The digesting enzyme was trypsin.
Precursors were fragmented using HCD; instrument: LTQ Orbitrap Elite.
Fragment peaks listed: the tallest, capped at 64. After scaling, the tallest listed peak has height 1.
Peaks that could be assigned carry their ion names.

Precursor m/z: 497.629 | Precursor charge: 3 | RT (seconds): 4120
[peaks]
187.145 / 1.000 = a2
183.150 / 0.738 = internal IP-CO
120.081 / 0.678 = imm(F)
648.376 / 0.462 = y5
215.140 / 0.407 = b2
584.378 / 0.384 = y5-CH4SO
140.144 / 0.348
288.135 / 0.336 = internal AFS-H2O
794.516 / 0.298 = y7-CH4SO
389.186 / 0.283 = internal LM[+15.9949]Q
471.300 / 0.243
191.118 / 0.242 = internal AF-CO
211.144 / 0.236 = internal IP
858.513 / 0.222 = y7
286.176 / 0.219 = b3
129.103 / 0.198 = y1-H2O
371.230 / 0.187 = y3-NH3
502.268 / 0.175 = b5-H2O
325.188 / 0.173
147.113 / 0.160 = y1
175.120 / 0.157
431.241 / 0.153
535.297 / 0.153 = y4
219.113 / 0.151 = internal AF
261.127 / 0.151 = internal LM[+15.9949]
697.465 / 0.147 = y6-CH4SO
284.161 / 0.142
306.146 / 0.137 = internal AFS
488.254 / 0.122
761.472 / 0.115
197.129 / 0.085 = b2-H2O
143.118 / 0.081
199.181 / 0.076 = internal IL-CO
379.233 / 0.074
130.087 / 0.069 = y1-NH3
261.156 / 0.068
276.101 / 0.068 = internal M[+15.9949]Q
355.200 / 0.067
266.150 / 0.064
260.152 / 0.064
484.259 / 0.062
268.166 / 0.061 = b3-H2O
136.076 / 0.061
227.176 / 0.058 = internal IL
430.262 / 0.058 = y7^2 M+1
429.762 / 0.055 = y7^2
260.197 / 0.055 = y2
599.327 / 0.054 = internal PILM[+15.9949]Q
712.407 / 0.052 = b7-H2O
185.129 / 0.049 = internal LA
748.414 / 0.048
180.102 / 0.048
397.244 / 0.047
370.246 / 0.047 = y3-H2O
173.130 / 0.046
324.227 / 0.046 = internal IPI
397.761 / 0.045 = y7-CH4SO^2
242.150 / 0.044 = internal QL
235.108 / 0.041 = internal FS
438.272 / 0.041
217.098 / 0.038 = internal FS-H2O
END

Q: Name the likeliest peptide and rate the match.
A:
1) TLAFSIPILM[+15.9949]QLK 99%

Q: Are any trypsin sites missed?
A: No.

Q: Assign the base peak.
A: m/z 187.145 is due to a2, that is, the first 2 residues (TL), charge 1+, minus CO.

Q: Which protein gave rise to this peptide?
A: Probable ATP-dependent RNA helicase DDX52 (DDX52, Q9Y2R4), residues 216 to 228.

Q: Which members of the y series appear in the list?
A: y1, y2, y4, y5 and y7.